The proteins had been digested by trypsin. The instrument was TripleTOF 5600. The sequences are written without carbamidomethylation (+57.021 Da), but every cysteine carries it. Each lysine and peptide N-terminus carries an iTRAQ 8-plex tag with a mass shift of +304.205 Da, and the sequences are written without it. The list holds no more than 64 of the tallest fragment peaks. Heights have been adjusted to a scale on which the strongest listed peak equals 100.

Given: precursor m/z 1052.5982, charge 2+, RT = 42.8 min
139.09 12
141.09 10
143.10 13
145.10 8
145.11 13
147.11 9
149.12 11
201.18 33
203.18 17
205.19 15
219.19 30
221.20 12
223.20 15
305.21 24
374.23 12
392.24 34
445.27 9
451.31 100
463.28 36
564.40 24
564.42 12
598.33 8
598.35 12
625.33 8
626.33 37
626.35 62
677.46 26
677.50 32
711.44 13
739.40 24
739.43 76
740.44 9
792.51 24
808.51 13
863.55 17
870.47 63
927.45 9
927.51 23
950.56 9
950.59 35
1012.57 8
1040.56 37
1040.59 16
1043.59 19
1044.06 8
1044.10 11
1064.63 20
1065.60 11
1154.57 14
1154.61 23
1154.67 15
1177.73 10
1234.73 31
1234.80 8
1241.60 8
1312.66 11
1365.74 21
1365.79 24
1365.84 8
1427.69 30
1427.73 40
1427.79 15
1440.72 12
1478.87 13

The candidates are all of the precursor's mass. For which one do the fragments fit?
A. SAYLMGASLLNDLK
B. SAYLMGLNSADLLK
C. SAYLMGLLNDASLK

B.

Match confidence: confident, 99%
Labelled peaks: 451.31: y(1), 564.40: y(2), 677.50: y(3), 792.51: y(4), 863.55: y(5), 950.59: y(6), 1064.63: y(7), 1177.73: y(8), 1234.73: y(9), 1365.79: y(10), 1478.87: y(11), 392.24: b(1), 463.28: b(2), 626.35: b(3), 739.43: b(4), 870.47: b(5), 927.51: b(6), 1040.56: b(7), 1154.61: b(8), 1427.73: b(11), 445.27: b(2)-H2O, 598.35: a(3), 711.44: a(4), 1043.59: parent-H2O++, 1044.10: parent-NH3++